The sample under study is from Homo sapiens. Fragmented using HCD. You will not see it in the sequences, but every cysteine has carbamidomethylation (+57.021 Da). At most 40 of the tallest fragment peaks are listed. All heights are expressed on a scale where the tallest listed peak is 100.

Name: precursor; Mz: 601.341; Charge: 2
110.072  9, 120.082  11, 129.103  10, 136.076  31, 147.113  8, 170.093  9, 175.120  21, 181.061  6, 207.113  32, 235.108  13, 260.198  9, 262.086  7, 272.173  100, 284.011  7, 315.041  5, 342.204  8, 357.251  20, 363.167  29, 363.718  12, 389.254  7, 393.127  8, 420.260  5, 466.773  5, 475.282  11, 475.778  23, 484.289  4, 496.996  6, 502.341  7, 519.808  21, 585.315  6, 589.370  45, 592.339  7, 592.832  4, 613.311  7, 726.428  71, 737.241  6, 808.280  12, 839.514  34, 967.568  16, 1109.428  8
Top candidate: YAQLHSLTLR (prob. 99%)
Molecular formula: C54H88N16O15
Calculated mass: 1200.6615 Da
Backbone bonds with an ion: 8 of 9
Neutral mass: 1200.667 Da
Order not fixed by the main ion series: T8-L9
Interpreted peaks:
175.120	y1 +R
389.254	y3 +TL
502.341	y4 +L
589.370	y5 +S
726.428	y6 +H
363.718	y6 2+
839.514	y7 +L
420.260	y7 2+
967.568	y8 +Q
484.289	y8 2+
519.808	y9 2+ +A
235.108	b2 +YA
363.167	b3 +Q
613.311	b5 +LH
475.282	y8-H2O 2+
475.778	y8-NH3 2+
207.113	a2
585.315	a5
592.339	prec-H2O 2+
592.832	prec-NH3 2+
110.072	imm. H
136.076	imm. Y